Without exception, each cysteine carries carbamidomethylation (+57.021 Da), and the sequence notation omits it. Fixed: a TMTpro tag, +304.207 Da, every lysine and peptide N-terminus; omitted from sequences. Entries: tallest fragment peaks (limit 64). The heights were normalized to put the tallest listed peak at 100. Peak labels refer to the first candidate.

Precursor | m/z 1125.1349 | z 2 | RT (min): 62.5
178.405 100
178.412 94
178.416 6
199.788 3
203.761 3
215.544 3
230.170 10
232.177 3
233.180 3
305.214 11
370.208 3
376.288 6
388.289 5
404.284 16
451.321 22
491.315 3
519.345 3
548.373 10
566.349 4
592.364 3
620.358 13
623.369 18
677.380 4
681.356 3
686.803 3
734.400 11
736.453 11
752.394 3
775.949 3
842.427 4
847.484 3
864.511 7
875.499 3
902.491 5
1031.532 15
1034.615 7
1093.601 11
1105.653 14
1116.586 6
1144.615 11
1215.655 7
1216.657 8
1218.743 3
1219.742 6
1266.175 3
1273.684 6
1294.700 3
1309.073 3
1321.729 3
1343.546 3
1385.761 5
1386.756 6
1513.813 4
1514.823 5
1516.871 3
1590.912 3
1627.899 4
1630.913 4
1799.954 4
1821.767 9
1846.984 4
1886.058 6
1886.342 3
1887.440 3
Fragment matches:
y1+ +K 451.321
y2+ +D 566.349
y3+ +G 623.369
y4+ +I 736.453
y5+ +Q 864.511
y7+ +GL 1034.615
y8+ +A 1105.653
y9+ +I 1218.743
b1+ +V 404.284
b2+ +S 491.315
b3+ +E 620.358
b4+ +G 677.380
b5+ +G 734.400
b7+ +PA 902.491
b8+ +E 1031.532
b9+ +I 1144.615
b10+ +A 1215.655
b12+ +GL 1385.761
b13+ +Q 1513.813
y5-NH3+ 847.484
a1+ 376.288
a3+ 592.364
int AGLQ 370.208
intact tag 305.214
b10+ M+1 1216.657
b12+ M+1 1386.756
b13+ M+1 1514.823
Peptide call: VSEGGPAEIAGLQIGDK (99%)
Calculated mass: 2248.2560 Da
Bond coverage: 14 of 16
Protein: Tax1-binding protein 3 (TAX1BP3, O14907)
Residues: 60-76
Protein's organism: Homo sapiens
Observed mass: 2248.255 Da
Order taken from the database: P6-A7, G11-L12

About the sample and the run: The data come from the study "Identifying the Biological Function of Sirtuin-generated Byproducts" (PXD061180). Taxonomy: Homo sapiens. Recorded for this sample: strain: HCT116; material: cell lysate; extract: soluble fraction after 48-58 °C heat gradient; multiplexed treatments: water control, O-acetyl-ADP-ribose, ADP-ribose, nicotinamide, NAD, AMP (1 mM each). Protease used: trypsin. Fragmentation: HCD; instrument: Orbitrap Fusion Lumos.